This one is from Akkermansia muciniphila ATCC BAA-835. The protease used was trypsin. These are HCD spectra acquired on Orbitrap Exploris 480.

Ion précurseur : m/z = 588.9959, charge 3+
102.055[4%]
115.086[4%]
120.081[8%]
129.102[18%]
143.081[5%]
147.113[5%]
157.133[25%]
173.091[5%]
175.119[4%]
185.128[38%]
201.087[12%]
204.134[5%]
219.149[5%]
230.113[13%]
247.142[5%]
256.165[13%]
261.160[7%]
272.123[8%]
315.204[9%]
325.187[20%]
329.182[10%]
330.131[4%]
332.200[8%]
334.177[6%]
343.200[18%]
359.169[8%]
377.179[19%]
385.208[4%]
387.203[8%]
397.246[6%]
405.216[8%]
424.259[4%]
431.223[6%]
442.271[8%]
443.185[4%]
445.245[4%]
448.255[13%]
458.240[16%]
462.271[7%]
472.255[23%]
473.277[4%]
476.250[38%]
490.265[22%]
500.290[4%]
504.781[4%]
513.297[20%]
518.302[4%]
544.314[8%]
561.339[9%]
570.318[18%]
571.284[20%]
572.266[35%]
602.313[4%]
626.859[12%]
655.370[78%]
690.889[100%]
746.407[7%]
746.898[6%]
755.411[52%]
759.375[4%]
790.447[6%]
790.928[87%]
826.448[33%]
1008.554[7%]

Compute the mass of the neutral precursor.
Take the m/z, subtract 1.00728, multiply what remains by 3, and you get 1763.966 Da.

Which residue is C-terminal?
R, arginine.

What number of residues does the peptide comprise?
A total of 18 residues.

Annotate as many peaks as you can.
690.889 y14 2+, 790.928 y16 2+, 655.370 y13 2+, 755.411 y15 2+, 185.128 b2, 826.448 y17 2+, 157.133 a2, 513.297 y10 2+, 325.187 internal LNP, 570.318 y11 2+, 256.165 b3, 626.859 y12 2+, 201.087 internal AE, 272.123 internal AAE, 746.407 y15-H2O 2+, 1008.554 y10-NH3, 746.898 y15-NH3 2+, 173.091 internal AT, 143.081 internal AA, 102.055 imm. E, 385.208 b4, 504.781 y10-NH3 2+, 115.086 internal AA-CO, 175.119 y1

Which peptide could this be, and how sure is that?
LAAEAGLNPATLRGTGPR [99%]

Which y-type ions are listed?
y1, y10, y11, y12, y13, y14, y15, y16 and y17.